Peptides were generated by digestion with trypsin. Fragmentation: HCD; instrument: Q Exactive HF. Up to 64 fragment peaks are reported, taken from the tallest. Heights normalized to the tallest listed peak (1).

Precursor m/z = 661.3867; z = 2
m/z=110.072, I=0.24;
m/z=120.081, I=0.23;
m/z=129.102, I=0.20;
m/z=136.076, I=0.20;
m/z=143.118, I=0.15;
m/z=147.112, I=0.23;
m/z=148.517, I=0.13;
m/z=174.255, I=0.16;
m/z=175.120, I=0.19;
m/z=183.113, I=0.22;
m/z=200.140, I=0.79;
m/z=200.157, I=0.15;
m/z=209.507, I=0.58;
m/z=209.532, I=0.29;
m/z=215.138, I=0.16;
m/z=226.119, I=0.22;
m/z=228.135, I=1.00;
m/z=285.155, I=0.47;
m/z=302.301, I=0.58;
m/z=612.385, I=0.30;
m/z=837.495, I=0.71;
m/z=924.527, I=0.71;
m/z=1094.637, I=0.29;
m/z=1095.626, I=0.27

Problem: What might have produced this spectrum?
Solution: {"NLGISPQPINLR": "confident, 99%"}

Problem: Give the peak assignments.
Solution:
mz,ion
228.135,b2
200.140,a2
837.495,y7
924.527,y8
285.155,b3
612.385,y5
1094.637,y10
226.119,internal PQ
175.120,y1

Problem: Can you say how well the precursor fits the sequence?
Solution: The computed m/z is 661.3830; the error is therefore +5.6 ppm.

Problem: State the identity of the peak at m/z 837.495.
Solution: The peak at m/z 837.495 belongs to y7, i.e. the last 7 residues (PQPINLR), charge 1+.

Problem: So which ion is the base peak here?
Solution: Assignment for m/z 228.135: b2, i.e. the first 2 residues (NL), charge 1+.

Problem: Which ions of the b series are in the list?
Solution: b2 and b3.